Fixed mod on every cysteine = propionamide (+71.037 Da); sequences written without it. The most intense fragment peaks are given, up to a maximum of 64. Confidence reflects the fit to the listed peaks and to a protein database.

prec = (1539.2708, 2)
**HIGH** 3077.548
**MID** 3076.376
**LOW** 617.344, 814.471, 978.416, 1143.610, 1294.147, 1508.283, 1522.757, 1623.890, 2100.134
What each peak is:
617.344 → y5
978.416 → b10
Assignment: FSAVSEGQGDPPGGLAPTVLAPMPLAEVELK
Reliability: possible
Competing matches: none found

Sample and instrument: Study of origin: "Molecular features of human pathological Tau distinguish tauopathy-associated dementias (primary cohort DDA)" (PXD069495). Sample origin: Homo sapiens. The sample: material: cerebral cortex; clinical group: chronic traumatic encephalopathy; extract: sarkosyl-insoluble fraction. The proteins underwent trypsin digestion. Data acquired on timsTOF Pro.